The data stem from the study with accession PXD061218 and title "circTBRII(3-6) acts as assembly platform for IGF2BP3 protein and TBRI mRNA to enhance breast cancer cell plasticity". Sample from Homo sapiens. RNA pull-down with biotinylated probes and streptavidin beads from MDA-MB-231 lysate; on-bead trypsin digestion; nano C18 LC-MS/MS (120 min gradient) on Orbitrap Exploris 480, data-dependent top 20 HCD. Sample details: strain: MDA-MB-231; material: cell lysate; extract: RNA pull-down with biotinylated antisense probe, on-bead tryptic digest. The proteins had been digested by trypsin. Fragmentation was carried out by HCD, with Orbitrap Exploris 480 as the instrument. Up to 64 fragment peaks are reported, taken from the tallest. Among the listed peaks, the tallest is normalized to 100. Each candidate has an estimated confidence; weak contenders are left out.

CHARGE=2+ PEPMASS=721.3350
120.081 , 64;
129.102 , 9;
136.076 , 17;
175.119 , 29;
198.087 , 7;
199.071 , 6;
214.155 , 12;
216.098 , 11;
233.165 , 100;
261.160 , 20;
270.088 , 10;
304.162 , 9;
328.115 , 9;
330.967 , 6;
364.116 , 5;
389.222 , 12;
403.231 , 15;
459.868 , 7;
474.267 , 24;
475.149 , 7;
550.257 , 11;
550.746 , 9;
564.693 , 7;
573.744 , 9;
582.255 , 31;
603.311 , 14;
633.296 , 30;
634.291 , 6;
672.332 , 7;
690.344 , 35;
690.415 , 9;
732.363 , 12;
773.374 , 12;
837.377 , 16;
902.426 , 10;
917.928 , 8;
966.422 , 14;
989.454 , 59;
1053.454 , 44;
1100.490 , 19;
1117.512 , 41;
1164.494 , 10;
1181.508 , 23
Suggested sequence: FIQSEM[Oxidation]SEAVER
P(correct): 0.99
Molecular formula: C60H96N16O23S
Calculated monoisotopic mass: 1440.6555 Da
Precursor mass error: -0.0 ppm
Explained intensity: 74%
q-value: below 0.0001
Source protein: Protein PRRC2B (PRRC2B, Q5JSZ5)
Position in protein: 494-505
Measured neutral mass: 1440.655 Da
Order not shown by the fragments: F1-I2
Assignments:
120.081 , 64 [immonium F];
129.102 , 9 [unknown];
136.076 , 17 [unknown];
175.119 , 29 [y1];
198.087 , 7 [internal QS-H2O];
199.071 , 6 [unknown];
214.155 , 12 [unknown];
216.098 , 11 [internal QS];
233.165 , 100 [a2];
261.160 , 20 [b2];
270.088 , 10 [unknown];
304.162 , 9 [y2];
328.115 , 9 [unknown];
330.967 , 6 [unknown];
364.116 , 5 [internal SEM[Oxidation]];
389.222 , 12 [b3];
403.231 , 15 [y3];
459.868 , 7 [unknown];
474.267 , 24 [y4];
475.149 , 7 [unknown];
550.257 , 11 [unknown];
550.746 , 9 [unknown];
564.693 , 7 [unknown];
573.744 , 9 [unknown];
582.255 , 31 [y10-H2O 2+];
603.311 , 14 [y5];
633.296 , 30 [unknown];
634.291 , 6 [unknown];
672.332 , 7 [y6-H2O];
690.344 , 35 [y6];
690.415 , 9 [unknown];
732.363 , 12 [unknown];
773.374 , 12 [unknown];
837.377 , 16 [y7];
902.426 , 10 [y8-CH4SO];
917.928 , 8 [unknown];
966.422 , 14 [y8];
989.454 , 59 [y9-CH4SO];
1053.454 , 44 [y9];
1100.490 , 19 [unknown];
1117.512 , 41 [y10-CH4SO];
1164.494 , 10 [y10-NH3];
1181.508 , 23 [y10]